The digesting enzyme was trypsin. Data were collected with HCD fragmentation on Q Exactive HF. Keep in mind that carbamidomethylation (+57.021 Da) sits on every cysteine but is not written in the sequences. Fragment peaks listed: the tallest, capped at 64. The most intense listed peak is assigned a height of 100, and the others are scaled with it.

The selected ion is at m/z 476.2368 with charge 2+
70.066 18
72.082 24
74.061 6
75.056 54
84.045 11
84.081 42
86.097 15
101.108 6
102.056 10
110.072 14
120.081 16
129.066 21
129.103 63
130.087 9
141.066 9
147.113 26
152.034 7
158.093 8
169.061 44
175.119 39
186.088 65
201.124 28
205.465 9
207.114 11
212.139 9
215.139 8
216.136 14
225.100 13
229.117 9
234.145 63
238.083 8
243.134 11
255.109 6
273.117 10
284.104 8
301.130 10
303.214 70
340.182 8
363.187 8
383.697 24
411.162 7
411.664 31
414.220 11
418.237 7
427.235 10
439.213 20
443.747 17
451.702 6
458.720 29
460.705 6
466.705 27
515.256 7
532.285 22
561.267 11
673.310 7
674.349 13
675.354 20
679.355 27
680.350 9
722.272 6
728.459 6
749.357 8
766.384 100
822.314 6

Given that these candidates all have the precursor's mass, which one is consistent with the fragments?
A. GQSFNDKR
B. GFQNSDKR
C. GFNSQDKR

A
Matching the b and y ions to the spectrum gives 10 for A, 3 for B and 3 for C.

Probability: 0.99
Fragment ions: 766.384 y6, 303.214 y2, 186.088 b2, 169.061 b2-NH3, 84.081 Imm-K-NH3, 175.119 y1, 679.355 y5, 383.697 y6^2+, 532.285 y4, 439.213 y7-NH3^2+, 120.081 Imm-F, 84.045 Imm-Q-NH3, 273.117 b3, 158.093 a2, 340.182 y5^2+, 749.357 y6-NH3, 515.256 y4-NH3, 418.237 y3, 255.109 b3-H2O, 101.108 Imm-K